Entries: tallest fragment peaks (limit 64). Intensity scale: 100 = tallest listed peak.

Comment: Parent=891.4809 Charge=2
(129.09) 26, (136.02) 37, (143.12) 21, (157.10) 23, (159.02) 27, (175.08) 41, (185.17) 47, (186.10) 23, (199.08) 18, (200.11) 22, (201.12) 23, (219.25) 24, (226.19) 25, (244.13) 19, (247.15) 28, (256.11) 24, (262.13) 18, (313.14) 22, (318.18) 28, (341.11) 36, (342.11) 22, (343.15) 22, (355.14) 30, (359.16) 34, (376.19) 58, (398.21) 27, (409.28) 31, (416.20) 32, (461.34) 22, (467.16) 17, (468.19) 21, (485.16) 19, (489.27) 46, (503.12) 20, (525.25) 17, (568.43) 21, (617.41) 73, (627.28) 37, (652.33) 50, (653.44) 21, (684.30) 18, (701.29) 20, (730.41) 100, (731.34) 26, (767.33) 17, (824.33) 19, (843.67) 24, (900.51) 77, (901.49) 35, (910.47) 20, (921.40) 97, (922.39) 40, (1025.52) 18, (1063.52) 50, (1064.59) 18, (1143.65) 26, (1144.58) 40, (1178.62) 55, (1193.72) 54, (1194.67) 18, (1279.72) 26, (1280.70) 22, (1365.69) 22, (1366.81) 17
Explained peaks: y1 +R (175.08); y4 +AGL (416.20); y6 +PN (627.28); y9 +ALV (910.47); y10 +D (1025.52); y12 +PA (1193.72); y14 +GD (1365.69); b2 +FV (247.15); b3 +A (318.18); y1-H2O (157.10); y4-H2O (398.21); a2 (219.25); y12 iso1 (1194.67); y14 iso1 (1366.81)
Top hit: FVAVGDPADALVPNAGLR - highly likely
PTMs: none
Chemical formula: C80H128N22O24
Precursor mass error: +0.0 ppm
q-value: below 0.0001
Source protein: Uncharacterized protein (MSMEI_2439, I7G066)
Location: 304-321
Species: Mycolicibacterium smegmatis
Precursor neutral mass: 1780.947 Da
Residues whose order the peaks leave open: F1-V2, G5-D6, P7-A8, A10-V12, P13-N14, A15-L17

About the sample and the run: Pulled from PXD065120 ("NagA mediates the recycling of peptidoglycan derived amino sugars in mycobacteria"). Source organism: Mycolicibacterium smegmatis. The sample: material: whole cells; medium: Middlebrook 7H9; time: mid-exponential phase (OD600 0.8); genotype: nagA deletion mutant. The proteins had been digested by trypsin. Instrument = Orbitrap Fusion. Low-resolution MS/MS; allow 0.5 m/z on fragment masses.